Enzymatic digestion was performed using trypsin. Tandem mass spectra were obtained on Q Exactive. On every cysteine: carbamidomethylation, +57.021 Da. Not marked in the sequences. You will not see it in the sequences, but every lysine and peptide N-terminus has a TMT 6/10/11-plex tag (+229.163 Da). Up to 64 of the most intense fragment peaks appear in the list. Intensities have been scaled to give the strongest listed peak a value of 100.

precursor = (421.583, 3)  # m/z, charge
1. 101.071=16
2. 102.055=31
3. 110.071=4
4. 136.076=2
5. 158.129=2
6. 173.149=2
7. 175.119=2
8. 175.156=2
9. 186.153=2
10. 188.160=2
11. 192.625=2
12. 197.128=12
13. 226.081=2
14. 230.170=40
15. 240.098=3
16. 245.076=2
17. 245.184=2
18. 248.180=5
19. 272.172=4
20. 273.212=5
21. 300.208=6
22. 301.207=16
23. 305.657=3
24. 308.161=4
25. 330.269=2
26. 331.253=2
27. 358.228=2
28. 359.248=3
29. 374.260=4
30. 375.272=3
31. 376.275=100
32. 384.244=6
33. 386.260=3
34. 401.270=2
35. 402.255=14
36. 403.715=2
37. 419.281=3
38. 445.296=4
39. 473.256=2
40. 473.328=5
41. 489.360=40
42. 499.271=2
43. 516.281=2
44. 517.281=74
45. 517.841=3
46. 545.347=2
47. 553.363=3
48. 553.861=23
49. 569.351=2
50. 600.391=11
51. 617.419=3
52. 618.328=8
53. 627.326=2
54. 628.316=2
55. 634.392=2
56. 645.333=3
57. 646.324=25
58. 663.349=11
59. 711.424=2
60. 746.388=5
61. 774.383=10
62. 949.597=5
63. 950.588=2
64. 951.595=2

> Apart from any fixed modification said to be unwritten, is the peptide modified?
No modification to report.

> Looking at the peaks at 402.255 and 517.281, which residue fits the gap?
The two peaks differ by 115.026; this matches aspartate (D), residue mass 115.027.

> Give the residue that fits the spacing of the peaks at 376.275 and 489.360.
The spacing comes out at 113.085. That corresponds to leucine or isoleucine (L/I), residue mass 113.084.

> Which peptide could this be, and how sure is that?
ATDEQLK (prob. 99%)

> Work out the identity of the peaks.
376.275 y1; 489.360 y2; 245.184 y2²⁺; 617.419 y3; 301.207 b1; 402.255 b2; 517.281 b3; 646.324 b4; 774.383 b5; 359.248 y1-NH3; 600.391 y3-NH3; 473.256 y6-NH3²⁺; 384.244 b2-H2O; 499.271 b3-H2O; 628.316 b4-H2O; 273.212 a1; 374.260 a2; 618.328 a4; 746.388 a5; 245.076 internal DE; 101.071 immonium Q; 102.055 immonium E; 230.170 whole tag

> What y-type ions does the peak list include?
y1, y2 and y3.

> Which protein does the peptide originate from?
Albumin (ALB, P49822), residues 563 to 569.

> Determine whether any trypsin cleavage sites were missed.
Missed cleavages: none.